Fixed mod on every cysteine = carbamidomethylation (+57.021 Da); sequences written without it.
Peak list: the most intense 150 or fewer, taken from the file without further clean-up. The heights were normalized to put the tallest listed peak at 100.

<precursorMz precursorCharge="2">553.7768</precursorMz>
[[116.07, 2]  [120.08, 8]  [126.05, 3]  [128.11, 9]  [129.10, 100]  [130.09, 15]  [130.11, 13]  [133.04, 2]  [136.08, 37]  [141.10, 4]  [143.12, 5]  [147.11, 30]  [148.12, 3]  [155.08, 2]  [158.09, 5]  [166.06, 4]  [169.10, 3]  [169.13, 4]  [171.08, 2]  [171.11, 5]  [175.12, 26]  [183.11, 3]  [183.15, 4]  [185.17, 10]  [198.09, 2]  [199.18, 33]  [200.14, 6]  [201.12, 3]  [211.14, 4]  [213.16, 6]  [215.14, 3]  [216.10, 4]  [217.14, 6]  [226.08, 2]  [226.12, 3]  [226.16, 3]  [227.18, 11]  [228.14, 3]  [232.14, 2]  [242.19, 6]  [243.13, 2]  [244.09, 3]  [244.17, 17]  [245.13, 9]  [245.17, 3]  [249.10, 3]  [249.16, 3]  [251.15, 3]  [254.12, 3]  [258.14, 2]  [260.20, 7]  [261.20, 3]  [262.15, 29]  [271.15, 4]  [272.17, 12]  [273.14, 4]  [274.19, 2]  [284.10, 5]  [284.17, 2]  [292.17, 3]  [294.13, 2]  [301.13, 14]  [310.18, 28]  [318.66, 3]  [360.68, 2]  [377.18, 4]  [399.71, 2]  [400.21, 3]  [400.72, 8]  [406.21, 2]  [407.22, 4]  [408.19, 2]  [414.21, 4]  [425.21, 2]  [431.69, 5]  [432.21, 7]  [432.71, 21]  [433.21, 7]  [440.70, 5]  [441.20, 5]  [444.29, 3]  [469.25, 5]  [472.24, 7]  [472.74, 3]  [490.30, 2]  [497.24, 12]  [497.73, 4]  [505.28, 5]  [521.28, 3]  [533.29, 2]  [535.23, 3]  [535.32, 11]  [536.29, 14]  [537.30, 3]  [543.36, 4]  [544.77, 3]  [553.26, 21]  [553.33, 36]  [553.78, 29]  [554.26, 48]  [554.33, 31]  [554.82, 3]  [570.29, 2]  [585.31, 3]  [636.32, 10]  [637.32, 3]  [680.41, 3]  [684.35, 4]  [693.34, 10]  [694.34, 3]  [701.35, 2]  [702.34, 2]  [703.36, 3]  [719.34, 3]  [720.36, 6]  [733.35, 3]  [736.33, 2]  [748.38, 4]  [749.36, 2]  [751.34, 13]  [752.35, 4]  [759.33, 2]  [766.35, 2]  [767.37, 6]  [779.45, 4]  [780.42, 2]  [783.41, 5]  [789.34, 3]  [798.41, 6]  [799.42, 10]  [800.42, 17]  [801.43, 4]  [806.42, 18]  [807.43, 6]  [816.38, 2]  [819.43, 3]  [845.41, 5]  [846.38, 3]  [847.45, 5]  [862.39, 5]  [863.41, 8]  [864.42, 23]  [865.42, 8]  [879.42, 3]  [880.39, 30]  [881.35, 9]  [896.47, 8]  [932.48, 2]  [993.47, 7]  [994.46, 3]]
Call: LLEDMKDSR
Posterior probability: 90%
Modified residues: none | Chemical formula: C45H79N13O17S | Monoisotopic mass: 1105.5438 Da | Cleavages seen: 8 of 8 | Protein match: Neurochondrin-like protein (A0A8R1WEC6) | Protein positions: 518-526 | Protein's organism: Bombyx mori | Measured neutral mass: 1105.539 Da
Peak assignments: y1-NH3 = 158.09, y1 = 175.12, a2 = 199.18, b2 = 227.18, y2 = 262.15, y5++ = 318.66, y3 = 377.18, y7-H2O++ = 431.69, y7++ = 440.70, y8++ = 497.24, y4 = 505.28, precursor-H2O++ = 544.77, precursor++ = 553.78, y5 = 636.32, y5 13C = 637.32, y6 = 751.34, y6 13C = 752.35, b7 = 845.41, y7 = 880.39, y8 = 993.47

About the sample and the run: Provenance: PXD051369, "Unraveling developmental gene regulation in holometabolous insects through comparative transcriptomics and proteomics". Sampled organism(s): Bombyx mori. Experimental condition: material: whole animal; time: pupa, day 3 post-pupation; stage: pupa. The protease used was trypsin. MS/MS on Orbitrap Exploris 480, fragmentation by HCD.